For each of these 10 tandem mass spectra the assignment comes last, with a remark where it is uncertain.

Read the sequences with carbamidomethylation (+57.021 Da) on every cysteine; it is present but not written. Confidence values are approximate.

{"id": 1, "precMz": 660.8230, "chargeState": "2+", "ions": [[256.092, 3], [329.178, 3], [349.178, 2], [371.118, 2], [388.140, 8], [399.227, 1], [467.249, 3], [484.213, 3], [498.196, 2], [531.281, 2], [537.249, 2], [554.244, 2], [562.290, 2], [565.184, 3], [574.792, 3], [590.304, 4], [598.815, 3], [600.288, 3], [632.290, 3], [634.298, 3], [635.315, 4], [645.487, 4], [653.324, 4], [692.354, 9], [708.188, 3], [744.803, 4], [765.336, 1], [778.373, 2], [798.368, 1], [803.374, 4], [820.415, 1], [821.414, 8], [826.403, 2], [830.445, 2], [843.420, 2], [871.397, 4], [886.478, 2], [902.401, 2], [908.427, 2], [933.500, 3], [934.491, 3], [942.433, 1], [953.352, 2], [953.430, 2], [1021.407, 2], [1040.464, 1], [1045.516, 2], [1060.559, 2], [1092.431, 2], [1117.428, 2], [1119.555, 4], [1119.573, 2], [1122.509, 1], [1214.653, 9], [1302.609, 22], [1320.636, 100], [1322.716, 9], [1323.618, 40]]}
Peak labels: y3 +SSR (349.178); y5 +K[+86.0368]E (692.354); y6 +Q (820.415); y7 +I (933.500); y7^2+ (467.249); y9 +GE (1119.573); b4 (388.140); b7 +IQK[+86.0368] (843.420); y6-NH3 (803.374); y8-NH3 (1045.516); b4-NH3 (371.118); b5-NH3 (484.213); b7-NH3 (826.403); p (1320.636)
Proposed peptide: SNGEIQK[+86.0368]ESSR
Confidence in the match: tentative

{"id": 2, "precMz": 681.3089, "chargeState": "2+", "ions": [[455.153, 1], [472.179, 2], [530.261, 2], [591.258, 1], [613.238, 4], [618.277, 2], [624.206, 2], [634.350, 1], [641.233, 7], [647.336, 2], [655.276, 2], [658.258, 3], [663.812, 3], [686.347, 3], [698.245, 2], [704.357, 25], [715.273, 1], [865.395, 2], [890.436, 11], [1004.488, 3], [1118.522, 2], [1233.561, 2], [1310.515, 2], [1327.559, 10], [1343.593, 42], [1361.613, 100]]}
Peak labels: y4 (647.336); y5 +G (704.357); y6 +W (890.436); y7 +N (1004.488); y8 +N (1118.522); b4 (472.179); b5 +W (658.258); b6 +G (715.273); y5-H2O (686.347); b4-NH3 (455.153); b5-NH3 (641.233); p (1361.613)
Proposed peptide: QDNNWGK[+86.0368]EER
Confidence in the match: fairly confident
Chemical formula: C56H84N18O22 | Calculated mass: 1360.6008 Da | From protein: Galectin-3 (Lgals3, P16110) | Taxon: Mus musculus | Order taken from the database: Q1-D2, K7-R10

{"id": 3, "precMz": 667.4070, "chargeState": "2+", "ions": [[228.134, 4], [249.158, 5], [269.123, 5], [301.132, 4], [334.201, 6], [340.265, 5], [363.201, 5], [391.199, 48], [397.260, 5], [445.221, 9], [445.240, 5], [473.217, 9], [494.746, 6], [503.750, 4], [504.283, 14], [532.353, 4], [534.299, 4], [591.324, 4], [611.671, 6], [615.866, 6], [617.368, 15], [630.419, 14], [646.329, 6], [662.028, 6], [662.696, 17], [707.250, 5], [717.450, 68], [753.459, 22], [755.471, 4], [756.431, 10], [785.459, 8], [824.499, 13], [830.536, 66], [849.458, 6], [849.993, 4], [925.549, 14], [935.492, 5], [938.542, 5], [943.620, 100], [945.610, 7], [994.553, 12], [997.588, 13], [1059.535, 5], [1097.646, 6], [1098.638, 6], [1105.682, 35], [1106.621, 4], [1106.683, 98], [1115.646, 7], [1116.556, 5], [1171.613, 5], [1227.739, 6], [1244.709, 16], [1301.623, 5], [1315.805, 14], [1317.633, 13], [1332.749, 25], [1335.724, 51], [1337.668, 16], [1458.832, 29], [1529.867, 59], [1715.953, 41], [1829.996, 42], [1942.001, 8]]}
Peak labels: y5 (630.419); y6 +S (717.450); y7 +I (830.536); y8 +I (943.620); y9 +Y (1106.683); b2 +NL (228.134); b3 +Y (391.199); b4 +I (504.283); b5 +I (617.368); b7-H2O (785.459); a3 (363.201)
Proposed peptide: NLYIISVK[+86.0368]GIK
Confidence in the match: leaning
Not ruled out: NLYIISVKGIK[+86.0368] [doubtful]
Same sequence; the site is what is uncertain.
From protein: Large ribosomal subunit protein uL14 (Rpl23, P62830) | Taxon: Mus musculus

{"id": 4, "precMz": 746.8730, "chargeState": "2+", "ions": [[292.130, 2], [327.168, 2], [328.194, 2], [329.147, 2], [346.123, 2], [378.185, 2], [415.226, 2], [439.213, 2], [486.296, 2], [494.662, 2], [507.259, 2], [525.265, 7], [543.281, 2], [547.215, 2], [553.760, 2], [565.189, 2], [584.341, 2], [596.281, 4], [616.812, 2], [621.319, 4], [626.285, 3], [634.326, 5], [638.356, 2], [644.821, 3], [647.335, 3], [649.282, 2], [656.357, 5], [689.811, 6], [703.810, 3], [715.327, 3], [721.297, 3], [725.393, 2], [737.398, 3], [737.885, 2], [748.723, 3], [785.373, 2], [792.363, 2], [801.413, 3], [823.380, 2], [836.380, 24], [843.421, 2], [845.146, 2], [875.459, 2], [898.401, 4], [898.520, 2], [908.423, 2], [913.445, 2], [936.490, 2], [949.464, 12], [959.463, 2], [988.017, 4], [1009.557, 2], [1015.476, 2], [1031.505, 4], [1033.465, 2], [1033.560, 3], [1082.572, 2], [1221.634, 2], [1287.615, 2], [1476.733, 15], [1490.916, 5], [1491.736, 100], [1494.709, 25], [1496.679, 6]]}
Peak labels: y5 (634.326); y7 +SD (836.380); y8 +I (949.464); b3 +EAQ (329.147); b4 +K[+86.0368] (543.281); b5 +I (656.357); b4-H2O (525.265); b5-H2O (638.356); b6-H2O (725.393); p (1491.736)
Proposed peptide: EAQK[+86.0368]ISDDLMQK with an M+1 precursor
Confidence in the match: tentative

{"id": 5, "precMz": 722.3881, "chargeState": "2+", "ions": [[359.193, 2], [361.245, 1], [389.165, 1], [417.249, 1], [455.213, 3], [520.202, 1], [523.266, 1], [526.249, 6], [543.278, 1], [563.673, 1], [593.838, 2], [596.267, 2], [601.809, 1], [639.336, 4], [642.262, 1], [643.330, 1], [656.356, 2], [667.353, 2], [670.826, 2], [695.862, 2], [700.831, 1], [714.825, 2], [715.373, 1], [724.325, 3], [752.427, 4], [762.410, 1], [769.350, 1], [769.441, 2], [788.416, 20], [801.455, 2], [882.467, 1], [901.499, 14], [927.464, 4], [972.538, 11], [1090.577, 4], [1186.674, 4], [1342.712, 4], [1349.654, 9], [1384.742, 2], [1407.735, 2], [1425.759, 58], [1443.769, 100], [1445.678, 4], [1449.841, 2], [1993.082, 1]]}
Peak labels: y3 +IER (417.249); y6 +LEE (788.416); y7 +L (901.499); y8 +A (972.538); y9 +K[+86.0368] (1186.674); y9^2+ (593.838); b4 (543.278); b5 +L (656.356); b6 +L (769.441); b3-NH3 (455.213); b4-NH3 (526.249); b5-NH3 (639.336); b6-NH3 (752.427); p (1443.769)
Proposed peptide: QEK[+86.0368]ALLEEIER
Confidence in the match: fairly confident
Chemical formula: C62H106N16O23 | Calculated mass: 1442.7617 Da | From protein: Plectin (Plec, Q9QXS1) | Taxon: Mus musculus | Order taken from the database: Q1-E2, I9-R11

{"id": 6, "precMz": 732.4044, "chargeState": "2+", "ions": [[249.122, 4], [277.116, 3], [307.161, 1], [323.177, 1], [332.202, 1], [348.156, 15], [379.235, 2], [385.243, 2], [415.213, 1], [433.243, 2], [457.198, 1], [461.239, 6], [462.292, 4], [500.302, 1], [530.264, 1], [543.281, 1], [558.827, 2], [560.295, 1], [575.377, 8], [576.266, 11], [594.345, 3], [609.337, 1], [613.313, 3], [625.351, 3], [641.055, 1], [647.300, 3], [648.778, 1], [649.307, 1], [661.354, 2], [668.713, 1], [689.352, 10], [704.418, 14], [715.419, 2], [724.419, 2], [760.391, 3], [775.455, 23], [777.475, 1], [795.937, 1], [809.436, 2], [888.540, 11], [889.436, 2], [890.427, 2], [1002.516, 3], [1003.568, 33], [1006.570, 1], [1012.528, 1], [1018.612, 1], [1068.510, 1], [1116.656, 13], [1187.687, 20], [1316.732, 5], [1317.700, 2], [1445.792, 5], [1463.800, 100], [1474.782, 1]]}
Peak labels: y3 +TK[+86.0368]K (462.292); y4 +L (575.377); y5 +E (704.418); y6 +A (775.455); y7 +L (888.540); y8 +D (1003.568); y9 +L (1116.656); y9^2+ (558.827); y10 +A (1187.687); y10^2+ (594.345); y11 +E (1316.732); b2 +FE (277.116); b3 +A (348.156); b4 +L (461.239); b5 +D (576.266); b6 +L (689.352); b7 +A (760.391); b8 +E (889.436); b9 +L (1002.516); b11 +TK[+86.0368] (1317.700); a2 (249.122); a4 (433.243); a6 (661.354); p (1463.800)
Proposed peptide: FEALDLAELTK[+86.0368]K
Confidence in the match: fairly confident
Chemical formula: C67H110N14O22 | Calculated mass: 1462.7919 Da | From protein: FUN14 domain-containing protein 2 (Fundc2, Q9D6K8) | Taxon: Mus musculus | Order taken from the database: T10-K11

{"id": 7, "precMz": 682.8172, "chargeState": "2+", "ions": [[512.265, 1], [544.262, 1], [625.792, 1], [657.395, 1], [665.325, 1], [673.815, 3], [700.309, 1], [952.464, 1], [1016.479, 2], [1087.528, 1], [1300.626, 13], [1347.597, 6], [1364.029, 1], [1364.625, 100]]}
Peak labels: y4 (665.325); y7 +DHV (1016.479); y8^2+ +A (544.262); y9^2+ +Y (625.792); b6 (700.309); y8-CH4SO^2+ (512.265); p-H2O^2+ (673.815); p (1364.625)
Proposed peptide: NYADHVK[+86.0368]EM[+15.9949]R
Confidence in the match: doubtful

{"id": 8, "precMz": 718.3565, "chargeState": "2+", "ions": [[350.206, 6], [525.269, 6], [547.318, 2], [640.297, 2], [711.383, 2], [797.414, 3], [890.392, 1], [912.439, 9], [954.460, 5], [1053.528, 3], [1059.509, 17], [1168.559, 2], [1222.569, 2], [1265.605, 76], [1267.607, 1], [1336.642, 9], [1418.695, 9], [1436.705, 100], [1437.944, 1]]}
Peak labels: y7 (954.460); y8 +V (1053.528); y9 +D (1168.559); y10 +P (1265.605); y11 +A (1336.642)
Proposed peptide: VAPDVDMK[+86.0368]AFEK
Confidence in the match: doubtful
Not ruled out: VAPDVDMKAFEK[+86.0368] [doubtful]
Same sequence; the site is what is uncertain.

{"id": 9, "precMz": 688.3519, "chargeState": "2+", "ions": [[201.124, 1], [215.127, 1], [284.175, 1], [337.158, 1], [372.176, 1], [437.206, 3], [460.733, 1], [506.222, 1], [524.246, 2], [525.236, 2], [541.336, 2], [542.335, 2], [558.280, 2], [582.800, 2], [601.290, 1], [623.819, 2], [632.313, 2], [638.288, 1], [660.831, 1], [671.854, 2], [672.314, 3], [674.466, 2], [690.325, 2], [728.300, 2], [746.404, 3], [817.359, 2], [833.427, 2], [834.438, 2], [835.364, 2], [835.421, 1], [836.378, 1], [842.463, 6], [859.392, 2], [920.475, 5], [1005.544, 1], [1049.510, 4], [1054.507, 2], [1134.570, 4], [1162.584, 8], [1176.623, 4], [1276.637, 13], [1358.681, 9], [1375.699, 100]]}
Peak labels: y2 +HK (284.175); y5 +DSW (672.314); y7 +K[+86.0368]Y (1049.510); y8 +L (1162.584); y9 +N (1276.637); b4 (541.336); y6-H2O (817.359); p (1375.699)
Proposed peptide: VNLK[+86.0368]YDSWHK
Confidence in the match: fairly confident
Chemical formula: C64H94N16O18 | Calculated mass: 1374.6932 Da | From protein: Cytoplasmic dynein 1 heavy chain 1 (Dync1h1, Q9JHU4) | Taxon: Mus musculus | Order taken from the database: D6-W8, H9-K10

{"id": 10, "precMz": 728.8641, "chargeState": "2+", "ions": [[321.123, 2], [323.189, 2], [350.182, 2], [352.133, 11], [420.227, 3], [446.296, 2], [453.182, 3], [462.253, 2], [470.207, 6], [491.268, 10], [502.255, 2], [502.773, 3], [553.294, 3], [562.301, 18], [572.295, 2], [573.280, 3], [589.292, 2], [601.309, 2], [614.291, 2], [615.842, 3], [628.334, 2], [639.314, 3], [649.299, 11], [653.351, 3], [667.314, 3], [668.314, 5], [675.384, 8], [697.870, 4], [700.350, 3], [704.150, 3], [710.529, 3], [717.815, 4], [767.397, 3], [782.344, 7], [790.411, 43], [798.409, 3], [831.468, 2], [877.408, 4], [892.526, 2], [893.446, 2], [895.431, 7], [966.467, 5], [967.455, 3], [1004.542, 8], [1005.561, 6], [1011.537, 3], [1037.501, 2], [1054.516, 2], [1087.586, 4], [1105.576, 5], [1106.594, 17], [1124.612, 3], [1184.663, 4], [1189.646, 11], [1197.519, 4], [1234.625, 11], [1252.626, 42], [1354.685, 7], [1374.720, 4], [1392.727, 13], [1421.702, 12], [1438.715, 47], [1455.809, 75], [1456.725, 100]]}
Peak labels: y3 +CIK (420.227); y4 +A (491.268); y5 +A (562.301); y6 +L (675.384); y7 +D (790.411); y8 +K[+86.0368] (1004.542); y8^2+ (502.773); y9 +T (1105.576); y9^2+ (553.294); y10 +M[+15.9949] (1252.626); y11^2+ +F (700.350); b3 +GFM[+15.9949] (352.133); b4 +T (453.182); b5 +K[+86.0368] (667.314); b6 +D (782.344); b7 +L (895.431); b8 +A (966.467); b9 +A (1037.501); b10 +C (1197.519); y9-H2O (1087.586); y10-H2O (1234.625); b5-H2O (649.299); b7-H2O (877.408); a5 (639.314)
Proposed peptide: GFM[+15.9949]TK[+86.0368]DLAACIK
Confidence in the match: fairly confident
Chemical formula: C63H105N15O20S2 | Calculated mass: 1455.7102 Da | From protein: Isocitrate dehydrogenase [NADP] cytoplasmic (Idh1, O88844) | Taxon: Mus musculus | Specificity: one end was not made by the enzyme | Order taken from the database: I11-K12

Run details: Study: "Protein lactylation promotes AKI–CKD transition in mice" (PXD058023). The origin of the sample is Mus musculus. Enzyme used for proteolysis: trypsin. The experiment used timsTOF Pro as its mass spectrometer. Fragment peaks have been charge-reduced to 1+ wherever their charge could be determined.